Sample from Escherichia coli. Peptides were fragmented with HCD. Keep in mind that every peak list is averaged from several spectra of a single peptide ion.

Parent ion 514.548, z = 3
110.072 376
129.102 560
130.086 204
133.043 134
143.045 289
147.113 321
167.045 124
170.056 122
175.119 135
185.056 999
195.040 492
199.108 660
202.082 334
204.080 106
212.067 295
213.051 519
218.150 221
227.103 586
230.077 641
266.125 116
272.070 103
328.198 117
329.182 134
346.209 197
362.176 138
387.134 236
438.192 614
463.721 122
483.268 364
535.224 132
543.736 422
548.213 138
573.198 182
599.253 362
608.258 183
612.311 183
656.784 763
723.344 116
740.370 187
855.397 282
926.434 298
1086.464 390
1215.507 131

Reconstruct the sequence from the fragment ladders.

Since the precursor at m/z 514.548 has charge 3+, its neutral mass is 1540.622 Da.

y ladder, read from the C-terminal end, beginning with water plus a proton (19.018):
y1 147.113: +128.095 = K
y2 218.150: +71.037 = A
y3 346.209: +128.059 = Q
y4 483.268: +137.059 = H
y5 612.311: +129.043 = E
y6 740.370: +128.059 = Q
y7 855.397: +115.027 = D
y8 926.434: +71.037 = A
y 1086.464: +160.030 = tentatively C + G, order unknown
y 1215.507: +129.043 = E
Going from the last y ion to the whole peptide (MH+): 326.12 = perhaps Y + Y

These singly charged ions give only part of the sequence: [gap 326.12]E[gap 160.030]ADQEHQAK.

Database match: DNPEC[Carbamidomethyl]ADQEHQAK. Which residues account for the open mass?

The gap of 326.12 is DNP, calculated 326.123.
The gap of 160.030 is C[Carbamidomethyl], calculated 160.031.
Whole peptide: calculated 1540.621 Da, measured 1540.622.

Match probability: 0.99
Peak identities: 110.07 (imm(H)) | 129.10 (y1-H2O) | 130.09 (y1-NH3) | 133.04 (imm(C(cam))) | 147.11 (y1) | 199.11 (internal-PE-CO) | 202.08 (a2) | 212.07 (b2-H2O) | 213.05 (b2-NH3) | 218.15 (y2) | 227.10 (internal-PE) | 230.08 (b2) | 266.13 (internal-HQ) | 328.20 (y3-H2O) | 329.18 (y3-NH3) | 346.21 (y3) | 362.18 (y6-NH3 2+) | 387.13 (internal-PEC[Carbamidomethyl]) | 438.19 (y11 3+) | 463.72 (y8 2+) | 483.27 (y4) | 535.22 (y9-NH3 2+) | 543.74 (y9 2+) | 573.20 (internal-PEC[Carbamidomethyl]AD) | 599.25 (y10-H2O 2+) | 608.26 (y10 2+) | 612.31 (y5) | 656.78 (y11 2+) | 723.34 (y6-NH3) | 740.37 (y6) | 855.40 (y7) | 926.43 (y8) | 1086.46 (y9) | 1215.51 (y10)